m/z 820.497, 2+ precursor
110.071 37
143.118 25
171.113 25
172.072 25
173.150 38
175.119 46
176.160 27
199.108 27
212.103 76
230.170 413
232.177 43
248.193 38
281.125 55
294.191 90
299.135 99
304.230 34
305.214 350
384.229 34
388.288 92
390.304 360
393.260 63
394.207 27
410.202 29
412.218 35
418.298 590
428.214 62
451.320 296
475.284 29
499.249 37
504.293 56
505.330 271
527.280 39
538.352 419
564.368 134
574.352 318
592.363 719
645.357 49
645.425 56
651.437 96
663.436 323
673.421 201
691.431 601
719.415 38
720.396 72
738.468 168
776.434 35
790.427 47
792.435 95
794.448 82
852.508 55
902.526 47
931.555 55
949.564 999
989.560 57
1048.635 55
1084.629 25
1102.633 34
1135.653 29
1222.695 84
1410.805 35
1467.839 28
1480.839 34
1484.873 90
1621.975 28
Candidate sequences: {"(+304.21)-ISSVPNSLSK(+304.21)": "99%"}
PTMs: a TMTpro tag on the N-terminus and a TMTpro tag on K10
Formula: C60[13C]14H128N14[15N]4O22
Bond coverage: 9 of 9
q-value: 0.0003
From protein: DENN domain-containing protein 4C (DENND4C, Q5VZ89)
Organism: Homo sapiens
Observed mass: 1638.979 Da
Residues the ladder does not order: none
What each peak is: 212.103 internal PN, 281.125 internal PNS-H2O, 299.135 internal PNS, 305.214 whole tag, 390.304 a1+, 412.218 internal PNSL, 418.298 b1+, 451.320 y1+, 475.284 y6++, 499.249 internal PNSLS, 505.330 b2+, 538.352 y2+, 564.368 a3+, 574.352 b3-H2O+, 592.363 b3+, 651.437 y3+, 663.436 a4+, 673.421 b4-H2O+, 691.431 b4+, 738.468 y4+, 852.508 y5+, 902.526 b6+, 931.555 y6-H2O+, 949.564 y6+, 989.560 b7+, 1048.635 y7+, 1084.629 b8-H2O+, 1102.633 b8+, 1222.695 y9+

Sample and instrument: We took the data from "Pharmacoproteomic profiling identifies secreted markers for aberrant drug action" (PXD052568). The sample was prepared from Homo sapiens. Sample conditions: strain: HepaRG. The digesting enzyme was trypsin.